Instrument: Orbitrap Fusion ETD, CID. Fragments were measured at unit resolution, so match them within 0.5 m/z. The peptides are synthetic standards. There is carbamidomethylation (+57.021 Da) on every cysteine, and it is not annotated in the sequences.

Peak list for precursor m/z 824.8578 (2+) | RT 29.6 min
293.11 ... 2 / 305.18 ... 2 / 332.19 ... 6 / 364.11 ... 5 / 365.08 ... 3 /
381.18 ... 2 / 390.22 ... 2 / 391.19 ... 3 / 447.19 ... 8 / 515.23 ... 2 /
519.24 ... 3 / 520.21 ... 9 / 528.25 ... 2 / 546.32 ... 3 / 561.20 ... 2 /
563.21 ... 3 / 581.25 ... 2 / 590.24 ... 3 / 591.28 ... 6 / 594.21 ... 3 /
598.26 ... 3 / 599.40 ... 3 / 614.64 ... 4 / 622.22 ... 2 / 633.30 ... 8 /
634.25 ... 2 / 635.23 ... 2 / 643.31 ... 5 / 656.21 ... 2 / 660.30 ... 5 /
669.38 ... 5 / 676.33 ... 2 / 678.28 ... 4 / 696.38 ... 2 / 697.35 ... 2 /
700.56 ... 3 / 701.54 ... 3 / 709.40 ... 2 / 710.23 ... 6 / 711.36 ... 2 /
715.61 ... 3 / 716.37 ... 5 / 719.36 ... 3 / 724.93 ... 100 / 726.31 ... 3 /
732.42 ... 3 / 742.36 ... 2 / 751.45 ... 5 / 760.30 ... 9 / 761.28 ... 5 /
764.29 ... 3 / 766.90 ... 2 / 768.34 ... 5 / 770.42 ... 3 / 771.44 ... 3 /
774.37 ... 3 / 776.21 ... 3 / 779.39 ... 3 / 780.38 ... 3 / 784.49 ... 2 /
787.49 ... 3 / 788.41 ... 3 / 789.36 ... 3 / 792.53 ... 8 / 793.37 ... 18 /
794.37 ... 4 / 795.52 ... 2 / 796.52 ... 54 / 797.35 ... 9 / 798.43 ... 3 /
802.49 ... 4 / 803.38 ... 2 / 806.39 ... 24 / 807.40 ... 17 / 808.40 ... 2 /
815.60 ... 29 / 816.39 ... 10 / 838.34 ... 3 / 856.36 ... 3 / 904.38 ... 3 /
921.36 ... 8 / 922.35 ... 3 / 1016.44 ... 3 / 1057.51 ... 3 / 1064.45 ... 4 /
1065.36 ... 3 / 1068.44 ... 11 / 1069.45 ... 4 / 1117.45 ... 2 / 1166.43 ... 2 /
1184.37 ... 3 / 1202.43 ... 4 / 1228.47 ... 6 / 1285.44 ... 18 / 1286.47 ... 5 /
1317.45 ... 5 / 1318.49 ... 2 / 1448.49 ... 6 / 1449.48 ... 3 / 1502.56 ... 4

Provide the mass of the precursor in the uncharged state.
It is 1647.701 Da, since (m/z − 1.00728) × 2 gives that value.

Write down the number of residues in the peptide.
14 residues in total.

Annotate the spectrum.
y3 at 332.19, b3 at 364.11, y4 at 447.19, y5-H2O at 528.25, y5 at 546.32, b5-H2O at 563.21, b5 at 581.25, y6 at 633.30, y6 iso1 at 634.25, b6-H2O at 710.23, b6-H2O iso1 at 711.36, y12^2 at 724.93, y7 at 793.37, y7 iso1 at 794.37, p-H2O^2 at 815.60, b7-H2O at 838.34, b7 at 856.36, y8-NH3 at 904.38, y8 at 921.36, y8 iso1 at 922.35, b8 at 1016.44, y9 at 1068.44, y9 iso1 at 1069.45, b10-H2O at 1184.37, b10 at 1202.43, y10 at 1228.47, y11 at 1285.44, y11 iso1 at 1286.47, b11 at 1317.45, b11 iso1 at 1318.49, y12 at 1448.49, y12 iso1 at 1449.48, b13 at 1502.56

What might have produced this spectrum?
1. TVYGCFQCSVDGQK (0.99)

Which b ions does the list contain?
b3, b5, b7, b8, b10, b11 and b13.

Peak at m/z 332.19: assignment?
Identity of m/z 332.19: y3 - the last 3 residues (GQK), charge 1+.

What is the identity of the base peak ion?
For m/z 724.93, the assignment is y12^2: the last 12 residues (YGCFQCSVDGQK), charge 2+.

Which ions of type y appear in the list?
y3, y4, y5, y6, y7, y8, y9, y10, y11 and y12.